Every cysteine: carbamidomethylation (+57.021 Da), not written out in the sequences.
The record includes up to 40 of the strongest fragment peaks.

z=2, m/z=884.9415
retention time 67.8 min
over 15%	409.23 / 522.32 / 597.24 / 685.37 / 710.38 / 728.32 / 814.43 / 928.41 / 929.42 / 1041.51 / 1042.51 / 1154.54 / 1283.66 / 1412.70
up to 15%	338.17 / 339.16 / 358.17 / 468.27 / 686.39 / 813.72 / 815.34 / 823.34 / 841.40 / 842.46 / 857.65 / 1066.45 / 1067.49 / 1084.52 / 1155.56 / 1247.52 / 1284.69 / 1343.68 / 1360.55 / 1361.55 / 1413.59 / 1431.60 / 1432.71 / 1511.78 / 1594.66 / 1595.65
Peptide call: EQVEEILNEYLAYR (prob. 0.99)
Formula: C79H121N19O27; Calculated monoisotopic mass: 1767.8679 Da; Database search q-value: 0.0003; Residues the ladder does not order: E1-Q2
Peaks accounted for: y2 (338.17) | y3 (409.23) | b4-H2O (468.27) | y4 (522.32) | b5-H2O (597.24) | y5 (685.37) | y5 M+1 (686.39) | b6-H2O (710.38) | b6 (728.32) | y6 (814.43) | y6 M+1 (815.34) | b7-H2O (823.34) | b7 (841.40) | b7 M+1 (842.46) | y7 (928.41) | y7 M+1 (929.42) | y8 (1041.51) | y8 M+1 (1042.51) | b9-H2O (1066.45) | b9 (1084.52) | y9 (1154.54) | y9 M+1 (1155.56) | b10 (1247.52) | y10 (1283.66) | y10 M+1 (1284.69) | b11-NH3 (1343.68) | b11 (1360.55) | b11 M+1 (1361.55) | y11 (1412.70) | y11 M+1 (1413.59) | b12 (1431.60) | b12 M+1 (1432.71) | y12 (1511.78) | b13 (1594.66)

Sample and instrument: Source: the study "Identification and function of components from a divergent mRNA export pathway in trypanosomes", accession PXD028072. Source species: Trypanosoma cruzi Dm28c. Affinity-purified proteins were run into 4–12% NuPAGE gel, silver-stained, excised and digested in-gel with trypsin; peptides were analysed by nano LC-MS/MS on C18 with an Orbitrap (data-dependent CID). Digest: trypsin. Source instrument: LTQ Orbitrap XL ETD. Fragment tolerance: 0.5 m/z.